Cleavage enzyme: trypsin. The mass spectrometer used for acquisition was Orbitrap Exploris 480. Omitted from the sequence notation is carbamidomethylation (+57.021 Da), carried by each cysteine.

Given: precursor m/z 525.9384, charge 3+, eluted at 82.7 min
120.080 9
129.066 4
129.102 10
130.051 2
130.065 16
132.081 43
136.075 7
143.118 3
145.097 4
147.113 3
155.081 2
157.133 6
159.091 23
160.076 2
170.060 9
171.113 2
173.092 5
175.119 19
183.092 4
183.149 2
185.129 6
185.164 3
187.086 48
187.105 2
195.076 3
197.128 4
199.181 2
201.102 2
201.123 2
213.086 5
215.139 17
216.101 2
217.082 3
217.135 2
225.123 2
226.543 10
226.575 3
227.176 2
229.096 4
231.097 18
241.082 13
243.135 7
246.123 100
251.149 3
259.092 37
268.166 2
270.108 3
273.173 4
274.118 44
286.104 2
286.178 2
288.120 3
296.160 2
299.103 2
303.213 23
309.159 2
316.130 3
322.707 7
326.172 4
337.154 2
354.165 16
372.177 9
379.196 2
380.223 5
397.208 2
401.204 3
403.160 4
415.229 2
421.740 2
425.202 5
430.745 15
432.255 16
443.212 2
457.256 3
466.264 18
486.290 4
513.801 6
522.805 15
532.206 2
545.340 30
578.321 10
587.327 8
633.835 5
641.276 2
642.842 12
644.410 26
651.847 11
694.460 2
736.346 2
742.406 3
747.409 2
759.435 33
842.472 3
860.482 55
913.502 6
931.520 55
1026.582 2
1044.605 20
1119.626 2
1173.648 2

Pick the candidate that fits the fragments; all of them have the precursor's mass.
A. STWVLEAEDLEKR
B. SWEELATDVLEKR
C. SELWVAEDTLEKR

Select B (SWEELATDVLEKR).

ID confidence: 99%
Peaks accounted for:
- 175.119: y1 +R
- 303.213: y2 +K
- 432.255: y3 +E
- 545.340: y4 +L
- 273.173: y4²⁺
- 644.410: y5 +V
- 322.707: y5²⁺
- 759.435: y6 +D
- 380.223: y6²⁺
- 860.482: y7 +T
- 430.745: y7²⁺
- 931.520: y8 +A
- 466.264: y8²⁺
- 1044.605: y9 +L
- 522.805: y9²⁺
- 1173.648: y10 +E
- 587.327: y10²⁺
- 651.847: y11²⁺ +E
- 274.118: b2 +SW
- 403.160: b3 +E
- 532.206: b4 +E
- 415.229: y3-NH3
- 742.406: y6-NH3
- 842.472: y7-H2O
- 421.740: y7-H2O²⁺
- 913.502: y8-H2O
- 457.256: y8-H2O²⁺
- 513.801: y9-H2O²⁺
- 578.321: y10-H2O²⁺
- 642.842: y11-H2O²⁺
- 246.123: a2
- 145.097: AT-CO internal
- 155.081: AT-H2O internal
- 157.133: LA-CO internal
- 173.092: AT internal
- 185.129: LA internal
- 215.139: EL-CO internal
- 217.082: TD internal
- 225.123: EL-H2O internal
- 231.097: EE-CO internal
- 241.082: EE-H2O internal
- 243.135: EL internal
- 259.092: EE internal
- 268.166: LAT-H2O internal
- 270.108: ATD-H2O internal
- 286.178: LAT internal
- 288.120: ATD internal
- 316.130: WE internal
- 354.165: EEL-H2O internal
- 372.177: EEL internal
- 401.204: LATD internal
- 443.212: EELA internal
- 159.091: imm(W)